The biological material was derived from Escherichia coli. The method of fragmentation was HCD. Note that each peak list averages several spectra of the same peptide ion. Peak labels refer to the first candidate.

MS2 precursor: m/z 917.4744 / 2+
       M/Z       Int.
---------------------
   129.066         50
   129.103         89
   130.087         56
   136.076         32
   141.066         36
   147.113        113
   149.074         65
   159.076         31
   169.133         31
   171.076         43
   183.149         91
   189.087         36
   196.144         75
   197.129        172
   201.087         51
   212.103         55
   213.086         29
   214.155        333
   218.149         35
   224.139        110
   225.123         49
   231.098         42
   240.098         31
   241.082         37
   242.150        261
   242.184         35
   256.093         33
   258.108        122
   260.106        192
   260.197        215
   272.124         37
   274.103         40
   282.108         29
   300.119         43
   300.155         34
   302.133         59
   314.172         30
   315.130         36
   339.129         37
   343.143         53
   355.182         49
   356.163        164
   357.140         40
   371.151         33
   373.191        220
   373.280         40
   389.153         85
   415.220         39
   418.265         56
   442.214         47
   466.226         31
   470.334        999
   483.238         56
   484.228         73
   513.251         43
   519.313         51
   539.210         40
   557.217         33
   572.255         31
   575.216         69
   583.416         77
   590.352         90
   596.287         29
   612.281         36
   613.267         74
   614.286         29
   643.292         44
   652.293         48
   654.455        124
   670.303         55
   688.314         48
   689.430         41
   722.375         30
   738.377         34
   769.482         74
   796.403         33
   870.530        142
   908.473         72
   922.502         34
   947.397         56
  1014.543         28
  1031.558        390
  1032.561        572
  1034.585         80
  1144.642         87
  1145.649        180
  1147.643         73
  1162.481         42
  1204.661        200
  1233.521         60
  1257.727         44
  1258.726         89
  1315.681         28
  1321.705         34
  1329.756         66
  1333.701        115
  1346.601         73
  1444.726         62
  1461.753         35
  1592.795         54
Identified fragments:
147.113,y1 +K
260.197,y2 +L
373.280,y3 +L
470.334,y4 +P
583.416,y5 +L
654.455,y6 +A
769.482,y7 +D
870.530,y8 +T
1147.643,y10 +NY
1204.661,y11 +G
1333.701,y12 +E
1461.753,y13 +Q
1592.795,y14 +M
242.150,b2 +QL
373.191,b3 +M
129.103,y1-H2O
130.087,y1-NH3
242.184,y2-H2O
1315.681,y12-H2O
1444.726,y13-NH3
722.375,y13-H2O++
224.139,b2-H2O
225.123,b2-NH3
355.182,b3-H2O
356.163,b3-NH3
483.238,b4-H2O
612.281,b5-H2O
613.267,b5-NH3
947.397,b8-NH3
1162.481,b10-H2O
1233.521,b11-H2O
1346.601,b12-H2O
214.155,a2
908.473,prec-H2O++
240.098,int(QE-H2O)
258.108,int(QE)
260.106,int(MQ)
300.155,int(DAL)
315.130,int(QEG)
389.153,int(MQE)
136.076,imm(Y)
Top candidate: QLMQEGNYTDALPLLK (confidence 0.99)
Modified residues: none | Chemical formula: C81H132N20O26S | Theoretical neutral mass: 1832.9342 Da | Share of listed intensity explained: 55%